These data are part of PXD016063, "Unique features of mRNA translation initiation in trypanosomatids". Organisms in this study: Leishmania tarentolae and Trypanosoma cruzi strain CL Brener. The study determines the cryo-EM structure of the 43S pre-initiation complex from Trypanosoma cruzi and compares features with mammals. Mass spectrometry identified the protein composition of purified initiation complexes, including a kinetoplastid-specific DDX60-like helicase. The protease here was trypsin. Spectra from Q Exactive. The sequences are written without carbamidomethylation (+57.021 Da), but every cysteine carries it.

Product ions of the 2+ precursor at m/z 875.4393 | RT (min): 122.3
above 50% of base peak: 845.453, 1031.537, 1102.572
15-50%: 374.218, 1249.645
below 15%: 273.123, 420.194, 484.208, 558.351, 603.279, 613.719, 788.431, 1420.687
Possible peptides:
- LDTGNFAWGTEAIAQR [0.90]
Monoisotopic mass: 1748.8482 Da
Precursor mass error: +9.1 ppm
Backbone bonds with an ion: 6 of 15
Neutral mass: 1748.864 Da
Annotated peaks: 273.123 (internal TGN), 374.218 (y3), 420.194 (internal TGNF), 484.208 (b5-17), 788.431 (y7), 845.453 (y8), 1031.537 (y9), 1102.572 (y10), 1249.645 (y11)